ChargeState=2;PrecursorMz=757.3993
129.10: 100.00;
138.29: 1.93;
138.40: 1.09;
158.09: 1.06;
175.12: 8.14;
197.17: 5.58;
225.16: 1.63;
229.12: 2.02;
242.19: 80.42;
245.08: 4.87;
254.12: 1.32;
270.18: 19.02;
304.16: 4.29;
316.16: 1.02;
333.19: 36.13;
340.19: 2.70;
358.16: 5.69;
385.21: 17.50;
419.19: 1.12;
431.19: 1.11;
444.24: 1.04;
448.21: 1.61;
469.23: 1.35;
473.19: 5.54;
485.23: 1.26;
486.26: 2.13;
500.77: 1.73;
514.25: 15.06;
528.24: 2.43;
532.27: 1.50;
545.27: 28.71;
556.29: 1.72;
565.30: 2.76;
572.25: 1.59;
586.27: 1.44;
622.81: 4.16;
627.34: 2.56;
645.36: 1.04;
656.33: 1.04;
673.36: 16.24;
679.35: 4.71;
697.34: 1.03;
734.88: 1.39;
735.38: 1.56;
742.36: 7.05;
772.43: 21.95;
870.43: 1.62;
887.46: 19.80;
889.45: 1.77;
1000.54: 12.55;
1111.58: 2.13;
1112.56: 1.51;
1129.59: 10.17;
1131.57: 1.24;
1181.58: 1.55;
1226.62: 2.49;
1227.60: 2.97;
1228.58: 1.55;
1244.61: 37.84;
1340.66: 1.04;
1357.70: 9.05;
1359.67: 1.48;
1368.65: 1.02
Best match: [Carbamidomethyl]-VIDELDVKPDGTR (moderate, 80%)
Observed mass: 1512.784 Da
Marked peaks: 129.10 a1, 158.09 y1-NH3, 175.12 y1, 229.12 int. ID, 242.19 a2, 245.08 int. DE, 270.18 b2, 316.16 y3-NH3, 333.19 y3, 358.16 int. IDE, 385.21 b3, 431.19 y4-NH3, 444.24 y8++, 448.21 y4, 473.19 int. DELD, 486.26 a4, 500.77 y9++, 514.25 b4, 528.24 y5-NH3, 545.27 y5, 556.29 y10-H2O++, 565.30 y10++, 622.81 y11++, 627.34 b5, 656.33 y6-NH3, 673.36 y6, 679.35 y12++, 742.36 b6, 772.43 y7, 870.43 y8-NH3, 887.46 y8, 1000.54 y9, 1111.58 y10-H2O, 1112.56 y10-NH3, 1129.59 y10, 1244.61 y11, 1357.70 y12

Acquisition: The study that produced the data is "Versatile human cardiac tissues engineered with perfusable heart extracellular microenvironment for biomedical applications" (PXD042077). The sample was sourced from Sus scrofa domesticus. Experimental condition: material: decellularized heart extracellular matrix hydrogel. The digestion used trypsin. Recorded with HCD fragmentation (instrument: Q Exactive HF).